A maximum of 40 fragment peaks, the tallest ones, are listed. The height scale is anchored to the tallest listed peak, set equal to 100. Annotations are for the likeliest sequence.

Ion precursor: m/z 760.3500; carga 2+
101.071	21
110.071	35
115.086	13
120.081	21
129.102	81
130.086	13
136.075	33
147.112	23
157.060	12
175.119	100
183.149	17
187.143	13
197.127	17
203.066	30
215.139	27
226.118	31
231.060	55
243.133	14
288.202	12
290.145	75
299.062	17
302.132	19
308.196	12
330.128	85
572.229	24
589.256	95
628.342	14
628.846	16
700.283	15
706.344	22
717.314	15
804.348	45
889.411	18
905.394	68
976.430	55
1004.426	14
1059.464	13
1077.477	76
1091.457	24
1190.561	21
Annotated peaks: 175.119 is y1, 290.145 is y2, 589.256 is y5, 717.314 is y6, 804.348 is y7, 905.394 is y8, 976.430 is y9, 1077.477 is y10, 1190.561 is y11, 231.060 is b2, 330.128 is b3, 572.229 is y5-NH3, 700.283 is y6-NH3, 1059.464 is y10-H2O, 203.066 is a2, 302.132 is a3, 187.143 is internal-LT-CO, 197.127 is internal-LT-H2O, 215.139 is internal-LT, 226.118 is internal-QP, 101.071 is immonium Q
Hits:
#1 DDVLTATSQPSDDR 99%
Mods: none | Elemental formula: C60H98N18O28 | Monoisotopic mass: 1518.6798 Da | Precursor mass error: +3.7 ppm | Intensity explained: 69% | Bond coverage: 10 of 13 | Precursor neutral mass: 1518.685 Da

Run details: The sample was taken from Homo sapiens. Experimental condition: material: peripheral blood mononuclear cells; treatment: untreated control; extract: nuclear proteins; method: Q Exactive LC-MS/MS. Fragmentation used: HCD.